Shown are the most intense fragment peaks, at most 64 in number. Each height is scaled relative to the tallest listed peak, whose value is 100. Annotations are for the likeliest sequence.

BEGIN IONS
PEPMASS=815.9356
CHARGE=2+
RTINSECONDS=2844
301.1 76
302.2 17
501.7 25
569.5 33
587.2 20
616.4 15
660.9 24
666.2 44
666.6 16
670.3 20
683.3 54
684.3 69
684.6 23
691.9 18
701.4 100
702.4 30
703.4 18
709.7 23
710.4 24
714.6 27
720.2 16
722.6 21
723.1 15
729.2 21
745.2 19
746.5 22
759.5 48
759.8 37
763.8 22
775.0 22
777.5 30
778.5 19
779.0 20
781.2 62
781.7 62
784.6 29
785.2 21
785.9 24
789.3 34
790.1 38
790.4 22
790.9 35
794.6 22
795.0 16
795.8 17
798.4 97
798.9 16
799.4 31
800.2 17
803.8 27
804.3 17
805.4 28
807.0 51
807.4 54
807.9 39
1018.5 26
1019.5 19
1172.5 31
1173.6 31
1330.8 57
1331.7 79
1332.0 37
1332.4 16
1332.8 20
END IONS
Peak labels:
- y3+, 301.1
- b6+, 670.3
- y6+, 701.4
- y6+ isotope, 702.4
- b12++, 714.6
- y13++, 759.5
- prec-H2O++, 807.0
- y10+, 1172.5
- b11+, 1330.8
Plausible peptides:
* LVVFPNPYREDPGK (confidence 98%)
Modifications: none | Elemental formula: C76H115N19O21 | Calculated mass: 1629.8515 Da | Backbone bonds with an ion: 6 of 13 | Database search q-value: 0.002 | Measured neutral mass: 1629.857 Da

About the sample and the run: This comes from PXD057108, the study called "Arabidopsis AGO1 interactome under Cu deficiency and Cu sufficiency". Species: Arabidopsis thaliana. Cleavage enzyme: trypsin. Instrument: Orbitrap Fusion; fragmentation: CID. The fragment scans are low resolution (about ±0.5 m/z).